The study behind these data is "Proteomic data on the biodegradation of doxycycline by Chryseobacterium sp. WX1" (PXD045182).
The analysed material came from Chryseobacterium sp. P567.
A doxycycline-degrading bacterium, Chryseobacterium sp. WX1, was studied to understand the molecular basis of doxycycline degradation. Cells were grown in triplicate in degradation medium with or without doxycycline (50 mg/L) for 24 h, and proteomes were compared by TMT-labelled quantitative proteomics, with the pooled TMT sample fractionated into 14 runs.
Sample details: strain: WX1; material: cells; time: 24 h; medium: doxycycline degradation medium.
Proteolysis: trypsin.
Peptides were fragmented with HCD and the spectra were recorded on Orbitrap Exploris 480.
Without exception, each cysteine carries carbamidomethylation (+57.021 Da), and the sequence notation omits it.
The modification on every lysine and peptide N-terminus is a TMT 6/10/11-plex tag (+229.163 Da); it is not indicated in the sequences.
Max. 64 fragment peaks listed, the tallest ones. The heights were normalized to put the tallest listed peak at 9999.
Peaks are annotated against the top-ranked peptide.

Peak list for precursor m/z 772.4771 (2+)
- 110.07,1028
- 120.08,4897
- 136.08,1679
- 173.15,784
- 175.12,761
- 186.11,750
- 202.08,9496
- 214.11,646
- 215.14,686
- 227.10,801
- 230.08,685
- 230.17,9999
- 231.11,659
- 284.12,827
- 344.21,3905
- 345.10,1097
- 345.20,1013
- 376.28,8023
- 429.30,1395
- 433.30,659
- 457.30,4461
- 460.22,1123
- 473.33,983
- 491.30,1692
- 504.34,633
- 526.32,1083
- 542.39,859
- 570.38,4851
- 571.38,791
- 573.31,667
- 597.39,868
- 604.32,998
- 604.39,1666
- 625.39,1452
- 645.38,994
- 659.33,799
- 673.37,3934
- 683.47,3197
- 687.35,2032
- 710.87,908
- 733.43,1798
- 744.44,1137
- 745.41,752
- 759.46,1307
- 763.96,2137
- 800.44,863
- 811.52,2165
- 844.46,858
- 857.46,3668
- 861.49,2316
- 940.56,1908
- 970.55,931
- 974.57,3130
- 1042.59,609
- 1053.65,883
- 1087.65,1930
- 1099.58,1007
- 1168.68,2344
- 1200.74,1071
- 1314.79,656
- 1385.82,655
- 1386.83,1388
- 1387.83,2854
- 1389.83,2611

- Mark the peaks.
  y1 +K (376.28), y2 +D (491.30), y3 +I (604.39), y4 +E (733.43), y5 +Q (861.49), y6 +L (974.57), y7 +L (1087.65), y8 +L (1200.74), b1 +N (344.21), b2 +L (457.30), b3 +L (570.38), b4 +L (683.47), b5 +Q (811.52), b6 +E (940.56), b7 +I (1053.65), b8 +D (1168.68), y5-17 (844.46), a2 (429.30), a3 (542.39), p-17^2 (763.96), whole tag (230.17)

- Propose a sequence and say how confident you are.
  NLLLQEIDK
ID confidence: almost certain
Competing matches: nothing close

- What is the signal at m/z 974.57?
  The signal at m/z 974.57 is annotated y6: the last 6 residues (LQEIDK), charge 1+.

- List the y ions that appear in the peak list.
  y1, y2, y3, y4, y5, y6, y7 and y8.

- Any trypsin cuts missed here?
  No site was missed.